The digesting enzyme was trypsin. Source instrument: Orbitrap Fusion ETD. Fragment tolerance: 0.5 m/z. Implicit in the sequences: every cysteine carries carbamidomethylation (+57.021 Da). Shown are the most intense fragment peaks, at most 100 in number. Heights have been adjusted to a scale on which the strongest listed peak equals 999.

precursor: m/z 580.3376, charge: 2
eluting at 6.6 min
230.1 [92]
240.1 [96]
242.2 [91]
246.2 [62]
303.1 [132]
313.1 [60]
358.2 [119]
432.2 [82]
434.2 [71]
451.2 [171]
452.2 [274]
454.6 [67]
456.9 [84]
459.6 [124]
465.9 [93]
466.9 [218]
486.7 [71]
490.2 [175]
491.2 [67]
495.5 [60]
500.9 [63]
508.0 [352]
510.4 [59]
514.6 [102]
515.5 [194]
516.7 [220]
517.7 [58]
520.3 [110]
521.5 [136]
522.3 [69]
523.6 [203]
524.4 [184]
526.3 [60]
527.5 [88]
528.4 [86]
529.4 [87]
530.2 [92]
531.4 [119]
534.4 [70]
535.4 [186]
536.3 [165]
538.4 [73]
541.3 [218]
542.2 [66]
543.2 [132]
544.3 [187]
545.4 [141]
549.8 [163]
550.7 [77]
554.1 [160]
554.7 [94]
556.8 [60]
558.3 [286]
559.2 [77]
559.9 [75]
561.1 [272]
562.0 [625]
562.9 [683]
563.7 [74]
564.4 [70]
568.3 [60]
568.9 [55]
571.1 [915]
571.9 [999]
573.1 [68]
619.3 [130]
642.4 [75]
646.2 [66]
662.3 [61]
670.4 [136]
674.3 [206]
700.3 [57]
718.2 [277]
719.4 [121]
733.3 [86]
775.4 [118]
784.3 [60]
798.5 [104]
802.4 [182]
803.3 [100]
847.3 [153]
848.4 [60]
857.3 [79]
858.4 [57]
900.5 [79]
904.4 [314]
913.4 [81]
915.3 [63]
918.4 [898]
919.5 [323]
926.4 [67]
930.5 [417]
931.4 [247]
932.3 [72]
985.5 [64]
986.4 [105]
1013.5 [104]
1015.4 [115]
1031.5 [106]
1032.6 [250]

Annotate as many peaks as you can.
490.2 (y4) | 619.3 (y5 +E) | 718.2 (y6 +V) | 847.3 (y7 +E) | 918.4 (y8 +A) | 242.2 (b2 +LK) | 313.1 (b3 +A) | 541.3 (b5 +EV) | 670.4 (b6 +E) | 798.5 (b7 +K) | 926.4 (b8 +Q) | 1013.5 (b9 +S) | 700.3 (y6-H2O) | 900.5 (y8-H2O) | 642.4 (a6) | 571.1 (parent-H2O++) | 491.2 (y4 isotope) | 542.2 (b5 isotope) | 719.4 (y6 isotope) | 848.4 (y7 isotope) | 919.5 (y8 isotope)

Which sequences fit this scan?
LKAEVEKQSK
Conf.: 99%

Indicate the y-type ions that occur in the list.
y4, y5, y6, y7 and y8.